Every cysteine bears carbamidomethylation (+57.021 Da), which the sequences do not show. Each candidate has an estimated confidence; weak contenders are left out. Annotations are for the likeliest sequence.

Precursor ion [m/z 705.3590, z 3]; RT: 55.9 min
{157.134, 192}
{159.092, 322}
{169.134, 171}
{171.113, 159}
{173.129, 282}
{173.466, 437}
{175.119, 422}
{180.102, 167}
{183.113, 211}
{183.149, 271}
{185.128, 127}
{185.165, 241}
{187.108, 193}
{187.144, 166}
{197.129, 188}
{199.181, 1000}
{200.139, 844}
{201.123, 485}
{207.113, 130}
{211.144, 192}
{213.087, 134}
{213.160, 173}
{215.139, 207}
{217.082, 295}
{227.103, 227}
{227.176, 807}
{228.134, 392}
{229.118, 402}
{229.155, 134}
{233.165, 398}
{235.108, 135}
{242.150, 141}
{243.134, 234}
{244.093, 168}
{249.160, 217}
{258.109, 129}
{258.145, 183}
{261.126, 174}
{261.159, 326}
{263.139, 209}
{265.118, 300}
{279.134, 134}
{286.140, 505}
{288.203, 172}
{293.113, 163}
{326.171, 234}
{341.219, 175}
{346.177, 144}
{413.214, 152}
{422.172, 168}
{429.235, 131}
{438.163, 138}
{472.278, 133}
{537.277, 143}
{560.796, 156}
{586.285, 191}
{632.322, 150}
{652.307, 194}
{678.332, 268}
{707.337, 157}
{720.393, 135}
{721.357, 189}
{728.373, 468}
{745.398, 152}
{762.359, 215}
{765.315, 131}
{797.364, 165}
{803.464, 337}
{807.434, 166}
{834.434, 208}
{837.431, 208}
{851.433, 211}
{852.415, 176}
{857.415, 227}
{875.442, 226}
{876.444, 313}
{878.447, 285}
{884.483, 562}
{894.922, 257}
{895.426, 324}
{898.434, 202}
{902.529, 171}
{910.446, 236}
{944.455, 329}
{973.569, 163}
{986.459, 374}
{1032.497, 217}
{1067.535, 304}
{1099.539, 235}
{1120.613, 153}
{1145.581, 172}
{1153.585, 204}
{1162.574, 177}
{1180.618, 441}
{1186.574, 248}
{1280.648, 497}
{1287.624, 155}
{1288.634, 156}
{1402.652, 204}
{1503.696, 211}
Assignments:
  413.21 y3
  207.11 y3²⁺
  728.37 y6
  857.42 y7
  986.46 y8
  1099.54 y9
  1186.57 y10
  1287.62 y11
  1402.65 y12
  1503.70 y13
  894.92 y16²⁺
  944.46 y17²⁺
  227.18 b2
  258.15 y2-H2O
  199.18 a2
  286.14 VGE internal
  895.43 y16²⁺ M+1
  1288.63 y11 M+1
Proposed peptide: ILVGEVTDTSLEEPFAHEK, probability 99%
PTMs: none
Molecular formula: C94H148N22O33
Intensity explained: 24%
Bond coverage: 11 of 18
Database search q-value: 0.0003
Observed mass: 2113.055 Da
Residues whose order the peaks leave open: G4-V6, P14-A16, H17-K19

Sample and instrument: Conditions of this sample: organism: mouse gut microbiome with Escherichia coli spike-in; material: feces peptides spiked with E. coli peptides; treatment: 13C-labeled E. coli peptide spike-in; dose: 2 atom% 13C. Protein digestion was performed with trypsin. Acquisition details: instrument Orbitrap Fusion, fragmentation HCD.